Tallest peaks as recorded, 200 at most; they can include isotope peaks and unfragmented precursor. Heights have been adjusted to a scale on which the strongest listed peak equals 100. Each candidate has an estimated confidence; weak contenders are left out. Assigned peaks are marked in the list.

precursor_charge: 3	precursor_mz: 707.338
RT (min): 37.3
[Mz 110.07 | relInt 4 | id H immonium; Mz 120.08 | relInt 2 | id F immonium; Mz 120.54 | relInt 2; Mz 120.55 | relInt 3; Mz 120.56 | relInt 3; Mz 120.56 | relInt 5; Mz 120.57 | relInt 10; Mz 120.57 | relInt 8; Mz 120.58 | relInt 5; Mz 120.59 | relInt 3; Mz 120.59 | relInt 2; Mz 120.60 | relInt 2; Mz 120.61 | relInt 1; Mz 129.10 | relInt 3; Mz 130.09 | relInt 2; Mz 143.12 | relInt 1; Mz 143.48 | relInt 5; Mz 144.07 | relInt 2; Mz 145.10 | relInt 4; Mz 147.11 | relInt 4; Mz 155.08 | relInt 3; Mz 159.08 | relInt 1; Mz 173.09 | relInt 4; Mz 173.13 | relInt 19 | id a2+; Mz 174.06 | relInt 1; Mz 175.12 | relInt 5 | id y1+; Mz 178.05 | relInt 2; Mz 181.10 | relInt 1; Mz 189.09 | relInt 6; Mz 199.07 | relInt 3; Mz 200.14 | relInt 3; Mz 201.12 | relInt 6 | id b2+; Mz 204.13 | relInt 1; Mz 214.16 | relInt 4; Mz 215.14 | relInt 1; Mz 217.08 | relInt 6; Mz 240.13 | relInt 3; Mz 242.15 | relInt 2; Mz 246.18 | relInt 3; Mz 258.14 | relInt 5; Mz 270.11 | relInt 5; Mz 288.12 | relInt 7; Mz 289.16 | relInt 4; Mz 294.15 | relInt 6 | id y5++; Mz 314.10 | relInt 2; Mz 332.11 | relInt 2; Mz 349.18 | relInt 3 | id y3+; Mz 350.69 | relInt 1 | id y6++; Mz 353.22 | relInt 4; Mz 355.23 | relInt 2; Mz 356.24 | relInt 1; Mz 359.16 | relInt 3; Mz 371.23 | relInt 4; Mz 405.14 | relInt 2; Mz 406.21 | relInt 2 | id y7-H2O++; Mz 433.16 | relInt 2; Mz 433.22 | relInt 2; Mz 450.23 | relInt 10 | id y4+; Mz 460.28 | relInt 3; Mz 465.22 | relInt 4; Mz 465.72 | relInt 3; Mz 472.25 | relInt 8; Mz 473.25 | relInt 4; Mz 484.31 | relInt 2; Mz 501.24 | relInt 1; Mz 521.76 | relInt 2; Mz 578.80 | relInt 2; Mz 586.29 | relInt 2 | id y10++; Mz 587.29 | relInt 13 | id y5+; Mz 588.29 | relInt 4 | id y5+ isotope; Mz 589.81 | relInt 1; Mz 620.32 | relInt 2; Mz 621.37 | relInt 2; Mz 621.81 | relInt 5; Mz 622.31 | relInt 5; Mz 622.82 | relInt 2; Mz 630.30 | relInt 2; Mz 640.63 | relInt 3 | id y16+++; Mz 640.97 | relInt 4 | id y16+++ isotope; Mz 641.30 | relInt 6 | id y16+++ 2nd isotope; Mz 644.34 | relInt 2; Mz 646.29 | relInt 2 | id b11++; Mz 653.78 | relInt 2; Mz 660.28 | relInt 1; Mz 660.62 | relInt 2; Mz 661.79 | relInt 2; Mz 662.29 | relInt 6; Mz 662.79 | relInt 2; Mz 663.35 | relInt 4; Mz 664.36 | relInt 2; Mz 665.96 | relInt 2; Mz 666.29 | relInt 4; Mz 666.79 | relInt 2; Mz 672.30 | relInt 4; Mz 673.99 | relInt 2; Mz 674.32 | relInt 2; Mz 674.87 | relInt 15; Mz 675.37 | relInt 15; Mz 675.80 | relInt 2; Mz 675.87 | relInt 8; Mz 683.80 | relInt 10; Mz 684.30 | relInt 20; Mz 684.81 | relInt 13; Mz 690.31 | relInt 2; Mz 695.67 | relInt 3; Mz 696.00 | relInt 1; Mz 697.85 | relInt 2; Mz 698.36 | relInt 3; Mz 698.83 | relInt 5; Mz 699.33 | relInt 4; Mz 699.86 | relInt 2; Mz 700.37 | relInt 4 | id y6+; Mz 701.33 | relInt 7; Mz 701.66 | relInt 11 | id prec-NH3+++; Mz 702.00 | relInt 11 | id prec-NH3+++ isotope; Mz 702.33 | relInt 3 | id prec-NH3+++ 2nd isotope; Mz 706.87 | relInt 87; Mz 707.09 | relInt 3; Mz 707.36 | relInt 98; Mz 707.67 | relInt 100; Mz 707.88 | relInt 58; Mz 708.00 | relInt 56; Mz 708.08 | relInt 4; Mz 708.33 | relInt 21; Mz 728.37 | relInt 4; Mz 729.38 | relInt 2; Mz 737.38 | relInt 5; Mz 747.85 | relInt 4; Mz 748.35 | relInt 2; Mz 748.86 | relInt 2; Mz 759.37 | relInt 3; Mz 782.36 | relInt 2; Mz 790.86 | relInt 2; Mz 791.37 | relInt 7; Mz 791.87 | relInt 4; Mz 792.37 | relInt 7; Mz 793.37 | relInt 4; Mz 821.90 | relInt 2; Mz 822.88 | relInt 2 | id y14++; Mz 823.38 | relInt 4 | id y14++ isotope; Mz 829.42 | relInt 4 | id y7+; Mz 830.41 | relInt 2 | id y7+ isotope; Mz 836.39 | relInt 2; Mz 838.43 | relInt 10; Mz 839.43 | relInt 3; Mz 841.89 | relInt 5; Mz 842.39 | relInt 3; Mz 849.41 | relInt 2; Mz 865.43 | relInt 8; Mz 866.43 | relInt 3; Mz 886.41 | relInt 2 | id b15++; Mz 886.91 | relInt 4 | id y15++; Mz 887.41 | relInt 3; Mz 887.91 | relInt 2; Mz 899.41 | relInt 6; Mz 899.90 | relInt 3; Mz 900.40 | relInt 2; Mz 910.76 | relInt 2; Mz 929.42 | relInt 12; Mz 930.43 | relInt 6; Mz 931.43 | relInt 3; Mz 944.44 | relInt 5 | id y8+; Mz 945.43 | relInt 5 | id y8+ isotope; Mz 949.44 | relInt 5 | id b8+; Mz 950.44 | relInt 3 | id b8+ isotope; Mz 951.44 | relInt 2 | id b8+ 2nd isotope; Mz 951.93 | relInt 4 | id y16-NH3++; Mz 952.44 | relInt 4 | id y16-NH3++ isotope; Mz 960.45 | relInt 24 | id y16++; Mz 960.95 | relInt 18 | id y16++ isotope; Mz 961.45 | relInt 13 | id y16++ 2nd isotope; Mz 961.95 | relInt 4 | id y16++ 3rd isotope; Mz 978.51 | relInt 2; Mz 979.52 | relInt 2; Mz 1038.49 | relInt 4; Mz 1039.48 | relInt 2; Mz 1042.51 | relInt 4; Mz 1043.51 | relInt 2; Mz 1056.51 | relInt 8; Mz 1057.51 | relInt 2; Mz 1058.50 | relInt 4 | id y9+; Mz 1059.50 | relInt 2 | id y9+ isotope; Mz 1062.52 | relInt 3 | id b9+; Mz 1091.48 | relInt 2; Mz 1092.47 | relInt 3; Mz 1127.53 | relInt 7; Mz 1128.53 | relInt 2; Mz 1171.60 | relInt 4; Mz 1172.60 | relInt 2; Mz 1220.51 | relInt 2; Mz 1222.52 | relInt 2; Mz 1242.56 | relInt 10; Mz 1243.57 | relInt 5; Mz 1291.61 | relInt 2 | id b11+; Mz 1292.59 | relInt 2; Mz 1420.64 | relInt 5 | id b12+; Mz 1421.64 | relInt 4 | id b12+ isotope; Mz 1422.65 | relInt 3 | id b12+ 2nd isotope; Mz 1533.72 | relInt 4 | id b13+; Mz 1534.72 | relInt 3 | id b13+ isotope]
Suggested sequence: TVFQSRDDINDEIHTSSR
Estimated confidence: 99%
PTMs: none; Formula: C87H138N28O34; Monoisotopic mass: 2118.9930 Da; Matched intensity: 21%; Bond coverage: 12 of 17; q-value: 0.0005; From protein: Condensin complex subunit capg-1 (capg-1, G5EFJ4); Residues: 92-109; Taxon: Caenorhabditis elegans; Measured neutral mass: 2118.992 Da; Residues whose order the peaks leave open: T1-V2, S5-D8

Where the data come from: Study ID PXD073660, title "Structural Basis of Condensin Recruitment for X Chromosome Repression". Biological source: Caenorhabditis elegans. Sample details: treatment: BS3 cross-linking; dose: 0.5 mM BS3; extract: in-gel trypsin digest of cross-linked bands. For digestion, trypsin was used. Spectrometer: Orbitrap Ascend.